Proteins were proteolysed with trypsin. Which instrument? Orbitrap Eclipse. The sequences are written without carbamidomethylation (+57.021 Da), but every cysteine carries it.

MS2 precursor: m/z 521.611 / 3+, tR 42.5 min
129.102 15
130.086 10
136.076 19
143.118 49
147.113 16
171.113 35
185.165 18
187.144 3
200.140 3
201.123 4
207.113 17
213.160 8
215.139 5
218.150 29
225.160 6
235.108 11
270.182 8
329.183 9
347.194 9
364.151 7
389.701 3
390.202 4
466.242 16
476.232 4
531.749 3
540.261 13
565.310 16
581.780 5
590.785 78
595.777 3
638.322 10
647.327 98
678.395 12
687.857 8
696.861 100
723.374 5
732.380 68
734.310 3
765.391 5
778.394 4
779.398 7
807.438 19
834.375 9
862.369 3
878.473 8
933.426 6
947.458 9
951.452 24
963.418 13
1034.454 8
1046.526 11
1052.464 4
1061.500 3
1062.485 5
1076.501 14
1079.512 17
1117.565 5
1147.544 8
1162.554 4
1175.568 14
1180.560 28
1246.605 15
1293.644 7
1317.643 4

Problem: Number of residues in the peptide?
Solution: 14 amino acid residues.

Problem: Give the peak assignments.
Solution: y1 147.113 | y2 218.150 | y3 347.194 | y6 765.391 | y8 951.452 | y8^2 476.232 | y9 1079.512 | y9^2 540.261 | y10 1180.560 | y10^2 590.785 | y11 1293.644 | y11^2 647.327 | y12^2 696.861 | y13^2 732.380 | b2 171.113 | b3 270.182 | y1-18 129.102 | y1-17 130.086 | y2-18 200.140 | y2-17 201.123 | y3-18 329.183 | y9-18 1061.500 | y9-17 1062.485 | y9-17^2 531.749 | y10-18 1162.554 | y10-18^2 581.780 | y11-18^2 638.322 | y12-18^2 687.857 | y13-18^2 723.374 | a2 143.118 | int. VL-28 185.165 | int. LT-28 187.144 | int. VL 213.160 | int. LT 215.139

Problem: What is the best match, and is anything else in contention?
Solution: VAVLTQGERFDEAK
Confidence: confident

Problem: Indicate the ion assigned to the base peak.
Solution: m/z 696.861 is labelled y12^2, which refers to the last 12 residues (VLTQGERFDEAK), charge 2+.

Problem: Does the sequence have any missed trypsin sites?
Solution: The enzyme failed to cut after R9, giving a count of 1.